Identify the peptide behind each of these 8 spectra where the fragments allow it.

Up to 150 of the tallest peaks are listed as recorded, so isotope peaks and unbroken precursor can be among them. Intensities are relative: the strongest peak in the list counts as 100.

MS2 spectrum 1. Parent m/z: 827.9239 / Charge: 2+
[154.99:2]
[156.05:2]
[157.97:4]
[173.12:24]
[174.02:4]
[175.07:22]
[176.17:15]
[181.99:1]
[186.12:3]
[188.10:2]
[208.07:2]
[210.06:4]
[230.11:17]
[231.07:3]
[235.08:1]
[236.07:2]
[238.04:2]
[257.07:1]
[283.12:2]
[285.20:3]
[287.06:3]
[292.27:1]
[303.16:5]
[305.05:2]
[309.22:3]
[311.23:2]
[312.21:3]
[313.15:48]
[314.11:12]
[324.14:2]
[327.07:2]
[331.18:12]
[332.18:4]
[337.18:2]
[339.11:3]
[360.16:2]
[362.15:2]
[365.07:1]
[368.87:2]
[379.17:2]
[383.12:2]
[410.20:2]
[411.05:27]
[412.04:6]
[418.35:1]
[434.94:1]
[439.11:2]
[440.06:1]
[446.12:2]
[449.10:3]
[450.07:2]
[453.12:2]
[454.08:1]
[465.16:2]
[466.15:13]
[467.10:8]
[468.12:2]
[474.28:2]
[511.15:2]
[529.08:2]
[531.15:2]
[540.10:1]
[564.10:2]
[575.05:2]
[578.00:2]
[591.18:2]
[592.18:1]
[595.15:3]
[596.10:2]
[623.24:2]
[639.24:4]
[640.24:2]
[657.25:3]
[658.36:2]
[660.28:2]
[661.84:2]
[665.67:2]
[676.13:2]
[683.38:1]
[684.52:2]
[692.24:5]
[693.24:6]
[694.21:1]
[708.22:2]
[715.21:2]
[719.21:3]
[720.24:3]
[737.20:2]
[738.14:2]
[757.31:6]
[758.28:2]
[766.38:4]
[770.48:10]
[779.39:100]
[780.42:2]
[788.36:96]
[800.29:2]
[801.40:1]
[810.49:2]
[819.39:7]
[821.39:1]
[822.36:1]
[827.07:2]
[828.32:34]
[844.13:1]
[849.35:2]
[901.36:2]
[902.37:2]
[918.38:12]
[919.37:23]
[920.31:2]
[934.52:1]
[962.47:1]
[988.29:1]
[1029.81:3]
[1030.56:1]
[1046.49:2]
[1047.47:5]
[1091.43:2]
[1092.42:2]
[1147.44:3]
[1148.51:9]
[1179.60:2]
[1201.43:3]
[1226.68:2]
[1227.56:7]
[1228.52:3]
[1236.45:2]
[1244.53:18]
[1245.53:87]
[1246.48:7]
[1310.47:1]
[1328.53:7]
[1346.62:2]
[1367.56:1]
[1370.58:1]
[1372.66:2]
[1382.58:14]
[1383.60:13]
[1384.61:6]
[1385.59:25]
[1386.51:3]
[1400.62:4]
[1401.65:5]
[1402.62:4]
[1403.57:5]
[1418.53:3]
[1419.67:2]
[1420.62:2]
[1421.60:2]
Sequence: [TMT6plex]-T[Phospho]PTQPLLESGFR
ID confidence: very high, 99%
Chemical formula: C68[13C]4H117N17[15N]O24P; Error: +0.1 ppm; Explained intensity: 31%; Residues the ladder does not order: P5-L7, S9-F11
Fragment assignments: [(779.39, "precursor-H3PO4^2+"), (411.05, "b1"), (919.37, "a6"), (175.07, "y1"), (1244.53, "y11"), (1382.58, "b11-H3PO4"), (1383.60, "b11-H3PO4 M+1"), (466.15, "y4"), (918.38, "y8"), (1227.56, "y11-NH3"), (412.04, "b1 M+1"), (639.24, "b4-H3PO4"), (157.97, "y1-NH3"), (595.15, "y5"), (720.24, "b4-NH3"), (1228.52, "y11-NH3 M+1"), (1147.44, "y10"), (719.21, "b4-H2O"), (449.10, "y4-NH3"), (849.35, "b6-H3PO4"), (591.18, "b3-H2O"), (383.12, "a1"), (1046.49, "y9"), (305.05, "y2-NH3"), (410.20, "b2-H3PO4"), (640.24, "b4-H3PO4 M+1"), (962.47, "b7-H3PO4")]

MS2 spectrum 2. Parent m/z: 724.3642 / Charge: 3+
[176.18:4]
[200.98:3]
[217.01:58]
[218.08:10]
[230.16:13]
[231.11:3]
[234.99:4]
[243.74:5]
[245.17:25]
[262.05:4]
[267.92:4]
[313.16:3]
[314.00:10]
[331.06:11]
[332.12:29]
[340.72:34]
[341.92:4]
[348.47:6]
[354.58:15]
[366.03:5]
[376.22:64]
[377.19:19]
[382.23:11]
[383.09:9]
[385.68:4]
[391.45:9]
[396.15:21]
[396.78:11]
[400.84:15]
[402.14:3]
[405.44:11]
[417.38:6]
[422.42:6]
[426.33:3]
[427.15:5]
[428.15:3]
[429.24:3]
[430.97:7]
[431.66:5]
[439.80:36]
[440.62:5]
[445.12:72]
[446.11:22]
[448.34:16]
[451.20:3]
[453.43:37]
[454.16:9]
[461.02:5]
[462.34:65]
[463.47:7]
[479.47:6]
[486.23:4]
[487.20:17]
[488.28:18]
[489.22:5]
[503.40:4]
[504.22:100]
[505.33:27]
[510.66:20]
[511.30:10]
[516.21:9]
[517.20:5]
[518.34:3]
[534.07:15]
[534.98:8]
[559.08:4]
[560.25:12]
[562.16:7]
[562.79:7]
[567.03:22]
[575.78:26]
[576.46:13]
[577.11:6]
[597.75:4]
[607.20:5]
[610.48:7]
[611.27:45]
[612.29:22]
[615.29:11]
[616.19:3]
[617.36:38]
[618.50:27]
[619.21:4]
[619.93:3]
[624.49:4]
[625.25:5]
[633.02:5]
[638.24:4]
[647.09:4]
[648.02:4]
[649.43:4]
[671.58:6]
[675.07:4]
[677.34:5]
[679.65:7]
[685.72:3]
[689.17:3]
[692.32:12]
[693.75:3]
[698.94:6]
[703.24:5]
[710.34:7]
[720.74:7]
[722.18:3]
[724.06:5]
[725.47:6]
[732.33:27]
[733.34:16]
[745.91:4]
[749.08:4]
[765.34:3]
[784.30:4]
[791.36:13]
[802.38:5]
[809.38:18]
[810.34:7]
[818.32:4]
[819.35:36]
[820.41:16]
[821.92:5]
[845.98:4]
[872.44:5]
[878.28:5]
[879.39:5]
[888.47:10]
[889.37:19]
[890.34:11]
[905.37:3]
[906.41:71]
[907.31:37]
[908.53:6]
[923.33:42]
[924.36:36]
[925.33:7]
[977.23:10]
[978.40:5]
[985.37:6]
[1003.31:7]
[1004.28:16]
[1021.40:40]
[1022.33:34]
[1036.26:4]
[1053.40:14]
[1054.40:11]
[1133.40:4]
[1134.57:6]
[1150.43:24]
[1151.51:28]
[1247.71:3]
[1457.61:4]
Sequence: [TMT6plex]-TNPS[Phospho]PTNPFSSDLQK[TMT6plex]
ID confidence: very high, 98%
Chemical formula: C86[13C]8H150N21[15N]2O33P; Error: -0.2 ppm; Explained intensity: 47%; Residues the ladder does not order: P3-N7
Fragment assignments: [(504.22, "y2"), (445.12, "b2"), (906.41, "y6"), (462.34, "b7-H3PO4^2+"), (376.22, "y1"), (611.27, "b4-H3PO4"), (923.33, "b7-H3PO4"), (1021.40, "b7"), (617.36, "y3"), (819.35, "y5"), (505.33, "y2 M+1"), (732.33, "y4"), (575.78, "y8^2+"), (1150.43, "y8"), (612.29, "b4-H3PO4 M+1"), (446.11, "b2 M+1"), (510.66, "b8-H3PO4^2+"), (377.19, "y1 M+1"), (809.38, "b6-H3PO4"), (487.20, "y2-NH3"), (1004.28, "b7-NH3"), (733.34, "y4 M+1"), (820.41, "y5 M+1"), (1053.40, "y7"), (560.25, "b8^2+"), (1054.40, "y7 M+1"), (331.06, "b1"), (511.30, "b7^2+"), (888.47, "y6-H2O"), (454.16, "b6^2+ or y6^2+"), (810.34, "b6-H3PO4 M+1"), (1003.31, "b7-H2O"), (802.38, "y5-NH3"), (427.15, "b2-H2O"), (486.23, "y2-H2O")]

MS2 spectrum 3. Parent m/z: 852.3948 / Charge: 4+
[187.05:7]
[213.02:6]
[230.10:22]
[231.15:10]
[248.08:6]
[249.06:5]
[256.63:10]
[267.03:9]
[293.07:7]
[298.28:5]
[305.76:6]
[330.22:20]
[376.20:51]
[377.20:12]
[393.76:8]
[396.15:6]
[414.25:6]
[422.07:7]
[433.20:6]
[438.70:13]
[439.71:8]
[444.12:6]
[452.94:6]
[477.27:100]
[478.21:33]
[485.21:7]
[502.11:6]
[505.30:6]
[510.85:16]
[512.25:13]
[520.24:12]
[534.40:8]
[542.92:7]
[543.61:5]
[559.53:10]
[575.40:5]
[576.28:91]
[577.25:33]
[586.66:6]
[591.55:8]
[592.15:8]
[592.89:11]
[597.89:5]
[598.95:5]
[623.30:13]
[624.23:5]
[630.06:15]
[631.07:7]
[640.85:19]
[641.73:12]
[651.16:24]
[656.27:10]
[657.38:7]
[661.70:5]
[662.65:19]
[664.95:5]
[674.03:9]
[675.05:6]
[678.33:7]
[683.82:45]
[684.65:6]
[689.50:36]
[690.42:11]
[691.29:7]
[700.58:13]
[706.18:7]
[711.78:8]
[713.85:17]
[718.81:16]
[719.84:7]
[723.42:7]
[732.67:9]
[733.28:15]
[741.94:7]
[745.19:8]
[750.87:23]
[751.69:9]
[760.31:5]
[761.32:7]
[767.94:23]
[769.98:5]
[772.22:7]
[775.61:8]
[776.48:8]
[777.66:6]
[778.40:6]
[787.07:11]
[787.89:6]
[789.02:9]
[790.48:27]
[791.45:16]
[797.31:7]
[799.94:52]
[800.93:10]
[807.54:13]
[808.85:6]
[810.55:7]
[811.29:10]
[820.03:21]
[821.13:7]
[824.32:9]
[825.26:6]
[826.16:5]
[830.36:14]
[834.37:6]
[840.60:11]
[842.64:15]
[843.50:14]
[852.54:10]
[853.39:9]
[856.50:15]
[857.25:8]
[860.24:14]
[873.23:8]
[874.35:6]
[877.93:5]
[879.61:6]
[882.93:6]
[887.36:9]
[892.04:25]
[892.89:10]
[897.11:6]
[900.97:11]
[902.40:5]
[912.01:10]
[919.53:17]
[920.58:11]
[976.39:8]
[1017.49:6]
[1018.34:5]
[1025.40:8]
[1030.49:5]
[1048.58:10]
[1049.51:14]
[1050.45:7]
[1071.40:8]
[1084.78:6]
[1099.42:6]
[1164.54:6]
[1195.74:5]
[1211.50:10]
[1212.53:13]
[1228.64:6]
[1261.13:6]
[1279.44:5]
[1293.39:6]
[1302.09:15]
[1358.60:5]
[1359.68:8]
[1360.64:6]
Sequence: [TMT6plex]-RGS[Phospho]M[Oxidation]FYDEDGDLAHEFYEETIVTK[TMT6plex]
ID confidence: very high, 99%
Chemical formula: C142[13C]8H223N32[15N]2O52PS; Error: -0.5 ppm; Explained intensity: 42%; Residues the ladder does not order: R1-Y6, D7-E8, G10-D11, H14-E15
Fragment assignments: [(477.27, "y2"), (576.28, "y3"), (799.94, "b11^2+"), (376.20, "y1"), (683.82, "b15^3+"), (689.50, "y4"), (577.25, "y3 M+1"), (478.21, "y2 M+1"), (790.48, "y5"), (892.04, "b13^2+"), (750.87, "b11-H3PO4^2+"), (330.22, "b4-H3PO4^2+"), (919.53, "y6"), (713.85, "b9^2+"), (791.45, "y5 M+1"), (856.50, "b12^2+"), (512.25, "b3-H3PO4"), (807.54, "b12-H3PO4^2+"), (377.20, "y1 M+1"), (920.58, "y6 M+1"), (690.42, "y4 M+1"), (1048.58, "y7"), (256.63, "b3-H3PO4^2+"), (1211.50, "y8"), (656.27, "b8^2+"), (887.36, "b5-NH3"), (1359.68, "b20^2+"), (534.40, "b6^2+"), (485.21, "b6-H3PO4^2+"), (1358.60, "y9"), (664.95, "b9-H3PO4^2+")]

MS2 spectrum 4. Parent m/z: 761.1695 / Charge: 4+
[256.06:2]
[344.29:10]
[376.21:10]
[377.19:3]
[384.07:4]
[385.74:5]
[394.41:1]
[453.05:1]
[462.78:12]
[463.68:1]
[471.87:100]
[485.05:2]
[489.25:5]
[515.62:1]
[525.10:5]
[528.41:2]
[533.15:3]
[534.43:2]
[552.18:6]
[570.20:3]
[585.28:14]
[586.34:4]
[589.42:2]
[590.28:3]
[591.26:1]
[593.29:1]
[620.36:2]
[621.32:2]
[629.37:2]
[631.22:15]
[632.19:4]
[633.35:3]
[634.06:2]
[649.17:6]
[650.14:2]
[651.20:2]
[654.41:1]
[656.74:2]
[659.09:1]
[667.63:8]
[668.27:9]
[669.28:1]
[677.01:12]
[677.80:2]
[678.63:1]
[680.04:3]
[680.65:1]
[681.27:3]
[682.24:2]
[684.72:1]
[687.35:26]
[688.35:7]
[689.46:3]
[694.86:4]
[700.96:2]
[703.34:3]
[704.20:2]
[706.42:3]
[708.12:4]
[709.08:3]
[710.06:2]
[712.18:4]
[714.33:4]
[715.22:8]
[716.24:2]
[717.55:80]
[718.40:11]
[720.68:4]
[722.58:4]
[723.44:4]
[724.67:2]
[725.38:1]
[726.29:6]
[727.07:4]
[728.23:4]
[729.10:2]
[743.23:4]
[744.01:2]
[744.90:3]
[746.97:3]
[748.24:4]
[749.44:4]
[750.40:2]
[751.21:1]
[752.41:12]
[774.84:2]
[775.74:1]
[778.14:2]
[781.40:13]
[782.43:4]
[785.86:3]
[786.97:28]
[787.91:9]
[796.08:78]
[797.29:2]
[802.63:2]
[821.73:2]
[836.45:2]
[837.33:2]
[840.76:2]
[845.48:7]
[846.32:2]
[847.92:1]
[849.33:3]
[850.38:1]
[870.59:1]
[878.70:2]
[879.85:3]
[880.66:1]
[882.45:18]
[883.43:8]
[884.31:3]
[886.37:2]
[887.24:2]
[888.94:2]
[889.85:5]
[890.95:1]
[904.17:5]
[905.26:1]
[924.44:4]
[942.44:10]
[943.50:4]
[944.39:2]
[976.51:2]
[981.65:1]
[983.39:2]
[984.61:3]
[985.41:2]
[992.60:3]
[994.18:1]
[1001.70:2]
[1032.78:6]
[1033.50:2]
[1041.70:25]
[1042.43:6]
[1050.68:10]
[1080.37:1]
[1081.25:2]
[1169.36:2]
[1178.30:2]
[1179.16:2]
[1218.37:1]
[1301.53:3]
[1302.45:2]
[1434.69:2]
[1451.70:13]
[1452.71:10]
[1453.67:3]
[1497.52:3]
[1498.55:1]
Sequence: [TMT6plex]-IEIPVTPTGQSVPSS[Phospho]PSIPGTPTLK[TMT6plex]
ID confidence: moderate, 75%
Other possibilities: [TMT6plex]-IEIPVTPTGQSVPSSPS[Phospho]IPGTPTLK[TMT6plex] [very low, 15%]; [TMT6plex]-IEIPVTPTGQSVPS[Phospho]SPSIPGTPTLK[TMT6plex] [very low, 10%]
Fragment assignments (top candidate): [(471.87, "y7^2+"), (717.55, "b12-H2O^2+"), (796.08, "y13^2+"), (786.97, "y13-H2O^2+"), (687.35, "y4"), (1041.70, "b18-H2O^2+"), (882.45, "b6"), (585.28, "b3"), (781.40, "b5"), (1451.70, "b12"), (677.01, "b11^2+"), (376.21, "y1"), (942.44, "y7"), (1050.68, "b18^2+"), (344.29, "y4^2+"), (1452.71, "b12 M+1"), (883.43, "b6 M+1"), (688.35, "y4 M+1"), (726.29, "b12^2+"), (489.25, "y2"), (924.44, "y7-H2O"), (586.34, "b3 M+1"), (943.50, "y7 M+1"), (782.43, "b5 M+1"), (590.28, "y3"), (377.19, "y1 M+1"), (746.97, "y13-H3PO4^2+"), (888.94, "y15^2+"), (591.26, "y3 M+1")]

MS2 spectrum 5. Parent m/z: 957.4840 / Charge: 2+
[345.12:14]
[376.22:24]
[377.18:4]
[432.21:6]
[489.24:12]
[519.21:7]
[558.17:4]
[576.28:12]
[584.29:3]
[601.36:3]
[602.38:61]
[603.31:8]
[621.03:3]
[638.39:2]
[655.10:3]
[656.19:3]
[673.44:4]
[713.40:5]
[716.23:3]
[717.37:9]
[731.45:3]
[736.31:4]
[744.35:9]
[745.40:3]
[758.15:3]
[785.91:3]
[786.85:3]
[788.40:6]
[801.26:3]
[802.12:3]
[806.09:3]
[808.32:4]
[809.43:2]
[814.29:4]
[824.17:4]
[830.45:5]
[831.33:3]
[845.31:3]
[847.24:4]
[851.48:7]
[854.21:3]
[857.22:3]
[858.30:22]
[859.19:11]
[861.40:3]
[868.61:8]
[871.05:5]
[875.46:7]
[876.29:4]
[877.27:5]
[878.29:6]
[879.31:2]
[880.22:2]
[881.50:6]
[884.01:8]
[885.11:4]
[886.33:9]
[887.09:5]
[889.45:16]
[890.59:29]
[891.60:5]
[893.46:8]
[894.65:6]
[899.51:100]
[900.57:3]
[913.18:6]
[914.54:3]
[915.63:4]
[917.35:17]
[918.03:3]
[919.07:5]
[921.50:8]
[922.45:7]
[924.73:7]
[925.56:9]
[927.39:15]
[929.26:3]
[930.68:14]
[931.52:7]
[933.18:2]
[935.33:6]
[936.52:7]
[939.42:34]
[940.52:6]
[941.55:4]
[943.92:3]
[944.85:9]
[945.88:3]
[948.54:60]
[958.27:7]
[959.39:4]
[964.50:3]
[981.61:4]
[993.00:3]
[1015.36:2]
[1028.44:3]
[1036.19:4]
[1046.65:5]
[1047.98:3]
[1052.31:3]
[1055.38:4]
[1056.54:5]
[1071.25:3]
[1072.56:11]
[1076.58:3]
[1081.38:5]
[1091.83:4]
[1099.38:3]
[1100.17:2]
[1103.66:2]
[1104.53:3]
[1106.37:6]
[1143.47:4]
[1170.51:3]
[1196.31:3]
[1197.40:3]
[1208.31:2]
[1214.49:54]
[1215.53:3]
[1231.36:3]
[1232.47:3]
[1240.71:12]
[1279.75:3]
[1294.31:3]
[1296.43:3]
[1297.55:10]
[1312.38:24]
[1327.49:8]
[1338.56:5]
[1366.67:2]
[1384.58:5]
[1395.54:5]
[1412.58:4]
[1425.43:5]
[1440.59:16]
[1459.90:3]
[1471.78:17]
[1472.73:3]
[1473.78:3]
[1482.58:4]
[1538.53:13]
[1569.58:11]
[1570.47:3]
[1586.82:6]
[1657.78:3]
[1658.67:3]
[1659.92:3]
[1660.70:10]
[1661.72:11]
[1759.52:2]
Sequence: [TMT6plex]-DSSGPANS[Phospho]TADLLK[TMT6plex]
ID confidence: high, 95%
Chemical formula: C72[13C]8H135N18[15N]2O31P; Error: -0.7 ppm; Explained intensity: 47%; Residues the ladder does not order: P5-A6
Fragment assignments: [(602.38, "y3"), (948.54, "precursor-H2O^2+"), (1214.49, "b11-H3PO4"), (1312.38, "b11"), (376.22, "y1"), (858.30, "b7"), (1471.78, "y13-H3PO4"), (889.45, "y6"), (1440.59, "b13-H3PO4"), (927.39, "b8-H3PO4"), (345.12, "b1"), (1538.53, "b13"), (576.28, "b4"), (1240.71, "y10-H3PO4"), (489.24, "y2"), (1072.56, "y8-H3PO4"), (1569.58, "y13"), (859.19, "b7 M+1"), (1297.55, "y11-H3PO4"), (744.35, "b6"), (717.37, "y4"), (1327.49, "b12-H3PO4"), (603.31, "y3 M+1"), (519.21, "b3"), (788.40, "y5"), (432.21, "b2"), (1425.43, "b12"), (1056.54, "y7"), (1384.58, "y12-H3PO4"), (1395.54, "y11"), (1338.56, "y10"), (558.17, "b4-H2O"), (1143.47, "y9-H3PO4"), (1482.58, "y12"), (377.18, "y1 M+1"), (716.23, "a6"), (745.40, "b6 M+1"), (1197.40, "b10"), (584.29, "y3-H2O"), (1472.73, "y13-H3PO4 M+1"), (1570.47, "y13 M+1"), (1099.38, "b10-H3PO4"), (1170.51, "y8"), (1028.44, "b9-H3PO4"), (1215.53, "b11-H3PO4 M+1")]

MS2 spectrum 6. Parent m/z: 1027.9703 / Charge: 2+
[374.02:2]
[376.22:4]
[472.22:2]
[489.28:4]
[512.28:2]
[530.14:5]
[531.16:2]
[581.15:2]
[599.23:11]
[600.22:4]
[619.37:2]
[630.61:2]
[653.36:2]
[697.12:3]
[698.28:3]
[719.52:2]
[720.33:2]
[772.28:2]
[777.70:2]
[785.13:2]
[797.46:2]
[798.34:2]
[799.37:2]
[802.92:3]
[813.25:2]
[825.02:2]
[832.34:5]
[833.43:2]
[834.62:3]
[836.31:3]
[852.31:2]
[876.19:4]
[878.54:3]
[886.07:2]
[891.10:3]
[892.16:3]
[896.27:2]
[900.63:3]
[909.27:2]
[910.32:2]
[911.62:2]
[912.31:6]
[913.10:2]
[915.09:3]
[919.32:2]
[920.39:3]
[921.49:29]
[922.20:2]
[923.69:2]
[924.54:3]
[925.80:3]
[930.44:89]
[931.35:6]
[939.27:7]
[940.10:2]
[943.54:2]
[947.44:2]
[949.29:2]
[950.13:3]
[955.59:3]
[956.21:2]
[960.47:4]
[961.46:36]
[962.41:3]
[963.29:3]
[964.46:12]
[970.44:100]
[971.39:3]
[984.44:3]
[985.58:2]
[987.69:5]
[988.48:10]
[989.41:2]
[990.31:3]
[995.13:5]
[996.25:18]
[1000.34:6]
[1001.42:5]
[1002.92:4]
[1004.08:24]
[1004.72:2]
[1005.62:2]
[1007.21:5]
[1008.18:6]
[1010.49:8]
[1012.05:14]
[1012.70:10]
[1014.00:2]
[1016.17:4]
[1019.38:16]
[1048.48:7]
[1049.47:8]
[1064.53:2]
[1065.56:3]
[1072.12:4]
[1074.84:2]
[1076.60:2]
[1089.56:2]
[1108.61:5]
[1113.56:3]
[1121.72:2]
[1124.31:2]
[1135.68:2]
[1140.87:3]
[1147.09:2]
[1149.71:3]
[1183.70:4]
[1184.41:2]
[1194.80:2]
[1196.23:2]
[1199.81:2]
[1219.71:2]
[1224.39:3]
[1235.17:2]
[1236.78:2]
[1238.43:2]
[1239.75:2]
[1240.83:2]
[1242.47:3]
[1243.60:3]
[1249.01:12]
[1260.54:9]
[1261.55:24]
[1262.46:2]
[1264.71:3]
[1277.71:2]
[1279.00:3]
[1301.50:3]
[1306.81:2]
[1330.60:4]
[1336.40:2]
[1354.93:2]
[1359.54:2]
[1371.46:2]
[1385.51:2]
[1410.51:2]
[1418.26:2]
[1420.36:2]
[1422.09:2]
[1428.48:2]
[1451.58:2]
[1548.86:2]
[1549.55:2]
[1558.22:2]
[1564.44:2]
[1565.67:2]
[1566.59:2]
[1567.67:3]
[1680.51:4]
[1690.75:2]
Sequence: not identified

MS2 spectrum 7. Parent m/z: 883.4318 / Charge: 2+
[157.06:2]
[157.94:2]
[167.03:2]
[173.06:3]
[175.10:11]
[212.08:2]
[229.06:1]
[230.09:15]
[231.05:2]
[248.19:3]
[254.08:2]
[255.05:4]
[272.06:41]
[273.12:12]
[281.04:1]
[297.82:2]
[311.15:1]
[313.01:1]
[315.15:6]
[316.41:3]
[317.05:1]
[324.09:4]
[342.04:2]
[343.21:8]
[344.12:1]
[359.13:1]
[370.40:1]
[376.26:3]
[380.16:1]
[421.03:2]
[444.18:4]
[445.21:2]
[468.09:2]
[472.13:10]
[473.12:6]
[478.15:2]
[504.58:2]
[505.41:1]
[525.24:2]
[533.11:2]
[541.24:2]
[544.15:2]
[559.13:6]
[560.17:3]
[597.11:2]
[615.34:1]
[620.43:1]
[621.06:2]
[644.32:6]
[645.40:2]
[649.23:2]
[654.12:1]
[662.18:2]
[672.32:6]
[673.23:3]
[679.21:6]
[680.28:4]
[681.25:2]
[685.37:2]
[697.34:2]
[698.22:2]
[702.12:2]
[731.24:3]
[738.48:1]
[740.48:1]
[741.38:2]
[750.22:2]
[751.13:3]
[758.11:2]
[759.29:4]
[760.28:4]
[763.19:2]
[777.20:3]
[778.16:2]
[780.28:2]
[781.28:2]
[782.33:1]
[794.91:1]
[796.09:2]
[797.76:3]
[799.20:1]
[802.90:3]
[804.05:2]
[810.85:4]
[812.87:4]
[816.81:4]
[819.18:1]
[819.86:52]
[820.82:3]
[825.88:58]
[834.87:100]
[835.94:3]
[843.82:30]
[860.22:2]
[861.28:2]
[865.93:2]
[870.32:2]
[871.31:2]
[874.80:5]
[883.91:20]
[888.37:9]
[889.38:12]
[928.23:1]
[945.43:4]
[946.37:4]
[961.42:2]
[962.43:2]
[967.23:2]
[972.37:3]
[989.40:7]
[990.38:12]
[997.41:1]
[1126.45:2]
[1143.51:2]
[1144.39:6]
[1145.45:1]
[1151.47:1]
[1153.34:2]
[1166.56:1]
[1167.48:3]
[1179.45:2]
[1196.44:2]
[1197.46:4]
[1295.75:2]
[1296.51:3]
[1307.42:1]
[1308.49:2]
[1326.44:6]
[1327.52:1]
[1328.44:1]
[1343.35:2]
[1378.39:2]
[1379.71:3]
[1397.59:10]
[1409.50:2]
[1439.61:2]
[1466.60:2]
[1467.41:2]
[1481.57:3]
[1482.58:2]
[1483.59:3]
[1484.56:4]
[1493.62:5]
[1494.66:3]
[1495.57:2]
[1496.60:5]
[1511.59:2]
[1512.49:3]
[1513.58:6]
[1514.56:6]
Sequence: [TMT6plex]-LESLSETPGPSS[Phospho]PR
ID confidence: high, 95%
Chemical formula: C69[13C]4H122N18[15N]O29P; Error: -0.4 ppm; Explained intensity: 35%; Residues the ladder does not order: S5-E6, P8-G9, P10-S12
Fragment assignments: [(834.87, "precursor-H3PO4^2+"), (272.06, "y2"), (990.38, "y9-NH3"), (175.10, "y1"), (472.13, "b2"), (888.37, "b6"), (343.21, "b1"), (672.32, "b4"), (679.21, "y7-H3PO4"), (644.32, "a4"), (315.15, "a1"), (559.13, "b3"), (1493.62, "b13-H3PO4"), (760.28, "y7-NH3"), (444.18, "a2"), (255.05, "y2-NH3"), (777.20, "y7"), (673.23, "b4 M+1"), (780.28, "y8-H3PO4"), (870.32, "b6-H2O"), (1143.51, "b9"), (1466.60, "a12"), (525.24, "y5-H3PO4"), (541.24, "b3-H2O"), (861.28, "y8-NH3"), (1196.44, "y12-H3PO4")]

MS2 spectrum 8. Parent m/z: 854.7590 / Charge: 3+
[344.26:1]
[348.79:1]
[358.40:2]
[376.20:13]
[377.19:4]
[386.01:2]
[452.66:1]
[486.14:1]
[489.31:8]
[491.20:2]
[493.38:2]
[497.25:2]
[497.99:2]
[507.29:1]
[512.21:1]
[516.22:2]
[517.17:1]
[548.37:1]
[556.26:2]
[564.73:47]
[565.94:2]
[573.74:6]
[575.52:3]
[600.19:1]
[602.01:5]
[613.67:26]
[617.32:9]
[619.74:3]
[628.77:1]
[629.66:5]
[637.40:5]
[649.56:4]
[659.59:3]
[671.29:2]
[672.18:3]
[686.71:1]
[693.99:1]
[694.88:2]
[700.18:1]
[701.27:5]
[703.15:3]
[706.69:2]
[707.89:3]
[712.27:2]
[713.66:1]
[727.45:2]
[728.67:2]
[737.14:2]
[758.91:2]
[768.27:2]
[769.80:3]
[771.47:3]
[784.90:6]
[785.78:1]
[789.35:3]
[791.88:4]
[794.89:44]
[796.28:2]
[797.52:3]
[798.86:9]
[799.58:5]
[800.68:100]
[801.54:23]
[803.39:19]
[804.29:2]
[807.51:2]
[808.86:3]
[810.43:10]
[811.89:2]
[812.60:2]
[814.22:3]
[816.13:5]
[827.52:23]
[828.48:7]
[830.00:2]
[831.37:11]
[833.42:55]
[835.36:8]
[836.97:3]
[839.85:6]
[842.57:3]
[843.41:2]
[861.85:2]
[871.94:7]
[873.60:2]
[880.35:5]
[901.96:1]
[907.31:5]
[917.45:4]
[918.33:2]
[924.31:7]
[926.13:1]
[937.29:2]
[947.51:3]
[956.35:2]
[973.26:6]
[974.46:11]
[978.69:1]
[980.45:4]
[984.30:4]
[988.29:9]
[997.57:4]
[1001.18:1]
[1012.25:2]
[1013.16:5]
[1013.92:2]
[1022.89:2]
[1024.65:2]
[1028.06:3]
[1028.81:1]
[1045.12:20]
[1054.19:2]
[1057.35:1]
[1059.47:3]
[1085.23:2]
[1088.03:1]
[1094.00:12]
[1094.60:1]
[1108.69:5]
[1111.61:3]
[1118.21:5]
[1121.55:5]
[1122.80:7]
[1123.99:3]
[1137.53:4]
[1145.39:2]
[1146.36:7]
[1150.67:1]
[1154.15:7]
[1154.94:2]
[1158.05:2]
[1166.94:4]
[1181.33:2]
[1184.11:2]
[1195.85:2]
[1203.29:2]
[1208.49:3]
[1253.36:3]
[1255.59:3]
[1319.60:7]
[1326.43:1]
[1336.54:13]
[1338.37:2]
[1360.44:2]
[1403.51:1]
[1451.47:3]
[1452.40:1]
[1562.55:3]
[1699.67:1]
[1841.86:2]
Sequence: [TMT6plex]-NK[TMT6plex]S[Phospho]NEDQSM[Oxidation]GNWQIK[TMT6plex]
ID confidence: high, 90%
Other possibilities: [TMT6plex]-NK[TMT6plex]SNEDQS[Phospho]M[Oxidation]GNWQIK[TMT6plex] [very low, 10%]
Chemical formula: C97[13C]12H176N26[15N]3O37PS; Error: -0.1 ppm; Explained intensity: 34%; Residues the ladder does not order: N1-E5, Q7-S8
Fragment assignments (top candidate): [(564.73, "b6-H3PO4^2+"), (794.89, "b9^2+"), (613.67, "b6^2+"), (1045.12, "b14-H3PO4^2+"), (803.39, "y4"), (376.20, "y1"), (1336.54, "y9 or b7-H2O"), (1094.00, "b14^2+"), (974.46, "y6"), (831.37, "b11-H3PO4^2+"), (617.32, "y3"), (988.29, "b13-H3PO4^2+"), (489.31, "y2"), (1319.60, "y9-NH3"), (924.31, "b12-H3PO4^2+"), (1121.55, "y7"), (880.35, "b11^2+"), (917.45, "y5"), (377.19, "y1 M+1"), (1111.61, "b5"), (672.18, "b8-H3PO4^2+"), (556.26, "b5^2+"), (804.29, "y4 M+1"), (918.33, "y5 M+1")]

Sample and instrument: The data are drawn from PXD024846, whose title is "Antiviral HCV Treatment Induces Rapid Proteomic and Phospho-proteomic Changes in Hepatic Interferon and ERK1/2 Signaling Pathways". The sample derives from Homo sapiens. Acquisition was done on Orbitrap Fusion. MS2 resolution: low (0.5 m/z tolerance).